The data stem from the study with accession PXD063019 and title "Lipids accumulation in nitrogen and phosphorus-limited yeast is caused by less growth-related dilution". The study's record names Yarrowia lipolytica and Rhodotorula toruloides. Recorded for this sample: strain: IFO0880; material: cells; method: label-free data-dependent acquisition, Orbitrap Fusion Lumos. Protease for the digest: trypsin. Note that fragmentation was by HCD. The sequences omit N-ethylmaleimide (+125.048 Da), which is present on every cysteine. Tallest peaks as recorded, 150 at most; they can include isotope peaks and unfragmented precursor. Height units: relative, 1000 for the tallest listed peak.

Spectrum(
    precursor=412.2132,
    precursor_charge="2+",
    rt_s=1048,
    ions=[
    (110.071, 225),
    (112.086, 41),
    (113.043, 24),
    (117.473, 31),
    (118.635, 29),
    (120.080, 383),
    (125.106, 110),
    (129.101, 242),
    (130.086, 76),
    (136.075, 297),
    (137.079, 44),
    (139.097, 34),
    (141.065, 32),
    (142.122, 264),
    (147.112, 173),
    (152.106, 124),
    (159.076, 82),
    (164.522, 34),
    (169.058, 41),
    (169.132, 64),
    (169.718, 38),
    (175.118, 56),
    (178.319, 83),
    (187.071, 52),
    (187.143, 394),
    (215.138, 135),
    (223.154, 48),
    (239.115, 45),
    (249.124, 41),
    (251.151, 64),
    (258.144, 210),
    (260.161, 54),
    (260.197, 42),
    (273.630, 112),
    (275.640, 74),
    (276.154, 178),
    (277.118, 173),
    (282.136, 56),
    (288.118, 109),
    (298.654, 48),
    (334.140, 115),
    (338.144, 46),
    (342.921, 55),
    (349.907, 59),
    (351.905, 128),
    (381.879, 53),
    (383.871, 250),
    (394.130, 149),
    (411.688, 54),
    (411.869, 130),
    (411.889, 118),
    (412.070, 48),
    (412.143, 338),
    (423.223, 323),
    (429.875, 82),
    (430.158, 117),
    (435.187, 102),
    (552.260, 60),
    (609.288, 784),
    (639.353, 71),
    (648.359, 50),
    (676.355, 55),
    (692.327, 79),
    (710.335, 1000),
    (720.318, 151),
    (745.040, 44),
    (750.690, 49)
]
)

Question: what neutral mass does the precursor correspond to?
It comes to 822.412 Da, via (m/z − 1.00728) × 2.

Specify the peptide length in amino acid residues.
The peptide has 7 residues.

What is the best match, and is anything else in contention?
LTGEFEK
Confidence: near certain

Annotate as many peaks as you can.
mz,ion
147.112,y1
276.154,y2
423.223,y3
552.260,y4
609.288,y5
710.335,y6
215.138,b2
129.101,y1-H2O
130.086,y1-NH3
258.144,y2-H2O
692.327,y6-H2O
187.143,a2
141.065,internal TG-H2O
159.076,internal TG
169.058,internal GE-H2O
187.071,internal GE
249.124,internal EF-CO
277.118,internal EF
288.118,internal TGE
334.140,internal GEF
435.187,internal TGEF
120.080,F immonium

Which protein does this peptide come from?
GTP-binding nuclear protein (AAT19DRAFT_8534, A0A061AIQ2, Rhodotorula toruloides), residues 31 to 37.

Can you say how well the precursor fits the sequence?
Expected m/z 412.2134; deviation -0.6 ppm.

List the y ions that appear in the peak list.
y1, y2, y3, y4, y5 and y6.